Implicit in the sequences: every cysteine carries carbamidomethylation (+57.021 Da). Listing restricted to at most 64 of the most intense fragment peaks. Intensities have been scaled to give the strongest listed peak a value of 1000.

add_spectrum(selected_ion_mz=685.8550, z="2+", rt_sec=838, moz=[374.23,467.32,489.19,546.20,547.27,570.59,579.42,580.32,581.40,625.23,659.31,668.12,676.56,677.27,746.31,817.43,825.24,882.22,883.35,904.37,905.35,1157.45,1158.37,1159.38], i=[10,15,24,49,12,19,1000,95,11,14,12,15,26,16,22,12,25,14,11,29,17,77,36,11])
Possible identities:
1. NVPGVSASLGDAQR	very strong
Elemental formula: C56H95N19O21; Theoretical neutral mass: 1369.6950 Da; Mass error: +0.3 ppm; Bond coverage: 6 of 13; Measured neutral mass: 1369.695 Da; Stretches of unproven order: N1-V2, P3-V5, S6-A7, D11-R14
Annotation: [(579.42, "y12^2"), (1157.45, "y12"), (546.20, "y5"), (1158.37, "y12+i"), (904.37, "y9"), (825.24, "b9"), (489.19, "y4"), (746.31, "y7"), (905.35, "y9+i"), (625.23, "b7"), (547.27, "y5+i"), (659.31, "y6")]

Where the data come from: Proteins were cut into peptides with trypsin. Tandem mass spectra were obtained on LTQ Orbitrap. Fragments were measured at unit resolution, so match them within 0.5 m/z.